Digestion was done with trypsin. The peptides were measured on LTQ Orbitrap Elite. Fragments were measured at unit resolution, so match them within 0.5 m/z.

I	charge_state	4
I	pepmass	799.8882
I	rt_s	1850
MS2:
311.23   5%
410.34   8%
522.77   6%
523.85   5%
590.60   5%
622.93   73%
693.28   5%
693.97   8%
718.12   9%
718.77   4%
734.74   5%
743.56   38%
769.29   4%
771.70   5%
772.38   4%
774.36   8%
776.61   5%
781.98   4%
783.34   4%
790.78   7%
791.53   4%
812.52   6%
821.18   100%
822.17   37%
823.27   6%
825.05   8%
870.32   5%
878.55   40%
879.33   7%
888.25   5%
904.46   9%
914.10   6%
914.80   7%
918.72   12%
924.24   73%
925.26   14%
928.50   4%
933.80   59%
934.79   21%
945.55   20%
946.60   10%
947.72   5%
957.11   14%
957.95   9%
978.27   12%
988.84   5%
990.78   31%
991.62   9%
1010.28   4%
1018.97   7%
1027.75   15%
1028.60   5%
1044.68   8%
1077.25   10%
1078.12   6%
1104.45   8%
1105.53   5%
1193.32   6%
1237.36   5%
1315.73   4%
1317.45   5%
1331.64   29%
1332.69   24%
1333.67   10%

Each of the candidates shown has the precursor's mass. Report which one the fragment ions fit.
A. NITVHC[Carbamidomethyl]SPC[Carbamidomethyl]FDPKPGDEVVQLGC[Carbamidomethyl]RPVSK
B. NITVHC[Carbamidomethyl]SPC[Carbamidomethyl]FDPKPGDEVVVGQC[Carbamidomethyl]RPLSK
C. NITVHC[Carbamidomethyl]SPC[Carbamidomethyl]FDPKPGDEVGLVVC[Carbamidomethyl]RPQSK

NITVHC[Carbamidomethyl]SPC[Carbamidomethyl]FDPKPGDEVVVGQC[Carbamidomethyl]RPLSK, candidate B. b and y ions with a match: 21 for A, 24 for B and 18 for C.

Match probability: 99%
Identified fragments:
  945.55 y8
  1044.68 y9
  522.77 y9++
  772.38 y14++
  821.18 y15++
  933.80 y17++
  622.93 y17+++
  1193.32 y21++
  825.05 y22+++
  878.55 y23+++
  924.24 y24+++
  957.11 y25+++
  1331.64 b11
  978.27 b17++
  1027.75 b18++
  1077.25 b19++
  918.72 b24+++
  928.50 y8-NH3
  311.23 b3-H2O
  904.46 b16-H2O++
  990.78 y26+++ or y18++
  946.60 y8 13C
  1332.69 b11 13C